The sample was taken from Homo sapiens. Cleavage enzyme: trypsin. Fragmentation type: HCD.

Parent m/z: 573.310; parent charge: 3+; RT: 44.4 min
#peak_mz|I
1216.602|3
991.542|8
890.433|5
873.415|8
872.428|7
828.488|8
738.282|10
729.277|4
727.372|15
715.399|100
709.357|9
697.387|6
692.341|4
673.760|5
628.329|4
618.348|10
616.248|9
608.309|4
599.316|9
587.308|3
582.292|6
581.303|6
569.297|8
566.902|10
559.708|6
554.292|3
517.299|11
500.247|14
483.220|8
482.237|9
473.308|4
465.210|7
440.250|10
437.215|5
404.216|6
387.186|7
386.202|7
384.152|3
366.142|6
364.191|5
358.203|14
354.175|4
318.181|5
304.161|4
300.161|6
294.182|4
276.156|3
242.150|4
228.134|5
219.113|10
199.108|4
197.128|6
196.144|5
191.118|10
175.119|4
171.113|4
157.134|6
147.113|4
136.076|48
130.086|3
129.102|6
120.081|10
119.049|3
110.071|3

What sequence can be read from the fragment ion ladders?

With m/z 573.310 and charge 3+, the precursor has a neutral mass of 1716.908 Da.

Beginning at water plus a proton (19.018), read the y ions from the C-terminus:
y1 147.113: +128.095 = K
y2 276.156: +129.043 = E
y3 404.216: +128.060 = Q
y4 517.299: +113.083 = L/I
y5 618.348: +101.049 = T
y6 715.399: +97.051 = P
y7 828.488: +113.089 = L/I
y8 991.542: +163.054 = Y
MH+ - last y ion: 726.37 = a gap, left open

From the N-terminus, the b series, with one proton (1.007) as its origin:
b(n) 500.247: +499.240 = a gap, left open
b(n) 599.316: +99.069 = V
b(n) 727.372: +128.056 = Q
b(n) 890.433: +163.061 = Y

Putting the steps together: (499.240 Da)VQYLPTLQEK. This is not a full sequence. Read L as L or I.

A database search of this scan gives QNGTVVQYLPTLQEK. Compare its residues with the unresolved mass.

499.240 Da is QNGTV, whose residues add up to 499.239.
The peptide's calculated mass is 1716.905 Da.

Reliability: firm
Labelled peaks:
- 129.102: y1-18
- 130.086: y1-17
- 136.076: imm Y
- 147.113: y1
- 171.113: PT-28 internal
- 199.108: PT internal
- 228.134: VQ internal
- 242.150: LQ internal
- 276.156: y2
- 358.203: y6^2
- 384.152: b4-17
- 386.202: y3-18
- 387.186: y3-17
- 404.216: y3
- 440.250: PTLQ internal
- 482.237: b5-18
- 483.220: b5-17
- 500.247: b5
- 517.299: y4
- 569.297: PTLQE internal
- 581.303: b6-18
- 582.292: b6-17
- 599.316: b6
- 618.348: y5
- 697.387: y6-18
- 709.357: b7-18
- 715.399: y6
- 727.372: b7
- 828.488: y7
- 872.428: b8-18
- 873.415: b8-17
- 890.433: b8
- 991.542: y8